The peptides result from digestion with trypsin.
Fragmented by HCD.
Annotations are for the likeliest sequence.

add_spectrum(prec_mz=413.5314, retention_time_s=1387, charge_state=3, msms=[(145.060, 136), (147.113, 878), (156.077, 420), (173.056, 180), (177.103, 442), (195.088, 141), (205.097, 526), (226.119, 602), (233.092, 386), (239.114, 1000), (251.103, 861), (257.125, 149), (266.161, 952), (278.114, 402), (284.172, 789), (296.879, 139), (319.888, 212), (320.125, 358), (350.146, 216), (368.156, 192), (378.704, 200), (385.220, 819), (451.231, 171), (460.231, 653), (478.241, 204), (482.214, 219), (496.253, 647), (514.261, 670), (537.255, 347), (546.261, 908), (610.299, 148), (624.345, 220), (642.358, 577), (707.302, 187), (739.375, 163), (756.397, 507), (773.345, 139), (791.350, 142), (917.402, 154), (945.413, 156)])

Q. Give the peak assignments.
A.
147.113  y1
284.172  y2
385.220  y3
514.261  y4
642.358  y5
756.397  y6
378.704  y6^2
546.261  y9^2
205.097  b2
320.125  b3
266.161  y2-H2O
496.253  y4-H2O
624.345  y5-H2O
739.375  y6-NH3
451.231  y7-H2O^2
537.255  y9-H2O^2
177.103  a2
145.060  internal GD-CO
173.056  internal GD
239.114  internal TH
278.114  internal YN
350.146  internal ETH-H2O
368.156  internal ETH

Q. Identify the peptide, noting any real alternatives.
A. FGDYNKETHK, confident

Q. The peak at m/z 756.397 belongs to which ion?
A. The signal at m/z 756.397 corresponds to y6, namely the last 6 residues (NKETHK), charge 1+.

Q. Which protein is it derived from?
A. Ezrin (EZR, F7BPT4), residues 212 to 221.